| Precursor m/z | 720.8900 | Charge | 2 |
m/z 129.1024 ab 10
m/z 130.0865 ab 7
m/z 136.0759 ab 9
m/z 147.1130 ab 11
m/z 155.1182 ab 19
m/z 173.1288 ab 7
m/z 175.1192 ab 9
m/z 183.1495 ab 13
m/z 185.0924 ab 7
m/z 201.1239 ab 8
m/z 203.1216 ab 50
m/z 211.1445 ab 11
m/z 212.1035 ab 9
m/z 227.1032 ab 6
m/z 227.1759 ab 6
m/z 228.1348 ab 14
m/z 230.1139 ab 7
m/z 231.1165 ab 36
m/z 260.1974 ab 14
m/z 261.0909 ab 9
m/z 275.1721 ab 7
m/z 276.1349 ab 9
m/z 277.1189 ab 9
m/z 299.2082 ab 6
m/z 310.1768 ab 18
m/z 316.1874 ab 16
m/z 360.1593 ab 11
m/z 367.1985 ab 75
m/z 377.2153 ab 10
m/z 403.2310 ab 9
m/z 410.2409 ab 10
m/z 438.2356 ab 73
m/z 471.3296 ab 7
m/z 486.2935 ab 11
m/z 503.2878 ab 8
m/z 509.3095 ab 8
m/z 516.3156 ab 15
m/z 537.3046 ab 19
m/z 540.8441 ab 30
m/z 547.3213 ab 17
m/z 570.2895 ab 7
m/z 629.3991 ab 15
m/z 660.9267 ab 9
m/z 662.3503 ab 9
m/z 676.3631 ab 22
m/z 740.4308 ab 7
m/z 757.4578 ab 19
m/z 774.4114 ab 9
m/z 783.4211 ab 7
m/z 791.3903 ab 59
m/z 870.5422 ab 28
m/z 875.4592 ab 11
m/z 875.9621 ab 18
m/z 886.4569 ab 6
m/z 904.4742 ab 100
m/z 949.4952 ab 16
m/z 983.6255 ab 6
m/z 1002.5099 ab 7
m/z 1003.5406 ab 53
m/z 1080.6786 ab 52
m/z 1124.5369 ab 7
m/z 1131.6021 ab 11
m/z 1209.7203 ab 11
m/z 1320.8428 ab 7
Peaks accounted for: 175.12 -> y_1, 377.22 -> y_3, 547.32 -> y_5, 676.36 -> y_6, 791.39 -> y_7, 904.47 -> y_8, 1003.54 -> y_9, 1131.60 -> y_11, 310.18 -> b_3, 367.20 -> b_4, 438.24 -> b_5, 537.30 -> b_6, 886.46 -> y_8-H2O, 410.24 -> a_5, 509.31 -> a_6, 228.13 -> int VGA, 316.19 -> int LTT
Peptide call: (pyro)-QVVGAVIDEGLTTR
ID confidence: 99%
Modifications: cyclisation to pyroglutamate on the N-terminus; Calculated monoisotopic mass: 1439.7620 Da; Share of listed intensity explained: 46%; Bond coverage: 9 of 13; Precursor neutral mass: 1439.765 Da; Order taken from the database: Q1-V3, G10-L11
Probably co-isolated: VMEPILQILQQK, 2+, precursor 720.42. Ions: 147.11 -> y_1, 231.12 -> b_2, 275.17 -> y_2, 360.16 -> b_3, 403.23 -> y_3, 516.32 -> y_4, 629.40 -> y_5, 757.46 -> y_6, 870.54 -> y_7, 983.63 -> y_8, 1080.68 -> y_9, 1209.72 -> y_10

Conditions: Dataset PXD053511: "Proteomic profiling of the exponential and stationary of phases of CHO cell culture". The biological material was derived from Cricetulus griseus. Sample details: strain: CHO-K1GS (non-antibody producing); material: cell pellet; medium: CD FortiCHO with 4 mM L-glutamine; treatment: cycloheximide before harvest; dose: 100 µg/ml for 5 min; time: 96 h (exponential phase). Proteins were subjected to digestion with trypsin. Instrument = Orbitrap Eclipse; fragmentation = HCD.